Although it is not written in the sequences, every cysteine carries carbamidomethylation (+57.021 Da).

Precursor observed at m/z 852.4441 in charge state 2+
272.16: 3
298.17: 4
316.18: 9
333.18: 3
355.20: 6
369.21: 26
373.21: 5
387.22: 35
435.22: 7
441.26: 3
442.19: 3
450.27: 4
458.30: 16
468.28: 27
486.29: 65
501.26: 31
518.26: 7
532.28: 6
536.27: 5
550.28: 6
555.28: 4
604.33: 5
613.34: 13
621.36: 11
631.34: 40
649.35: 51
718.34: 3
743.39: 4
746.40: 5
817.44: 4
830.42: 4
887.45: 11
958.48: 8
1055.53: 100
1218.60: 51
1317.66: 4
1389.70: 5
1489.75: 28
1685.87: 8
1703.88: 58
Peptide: TITAVYPAGSELPAADK
Certainty: 99%
Precursor error: -2.4 ppm | Matched intensity: 89% | Backbone bonds with an ion: 11 of 16 | Protein's organism: Akkermansia muciniphila | Precursor neutral mass: 1702.874 Da
Peak labels: y3 at 333.18; y5 at 501.26; y7 at 743.39; y8 at 830.42; y9 at 887.45; y10 at 958.48; y11 at 1055.53; y12 at 1218.60; y13 at 1317.66; y15 at 1489.75; b3 at 316.18; b4 at 387.22; b5 at 486.29; b6 at 649.35; b7 at 746.40; b8 at 817.44; y9-H2O(2+) at 435.22; b3-H2O at 298.17; b4-H2O at 369.21; b5-H2O at 468.28; b6-H2O at 631.34; a5 at 458.30; a6 at 621.36; prec at 1703.88; int TAV at 272.16; int PAGSE at 442.19; int PAGSEL at 555.28

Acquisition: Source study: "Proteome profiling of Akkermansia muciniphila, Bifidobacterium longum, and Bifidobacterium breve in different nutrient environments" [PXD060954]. Organism of origin: Akkermansia muciniphila ATCC BAA-835. The protease used was trypsin. Data acquired on timsTOF Pro.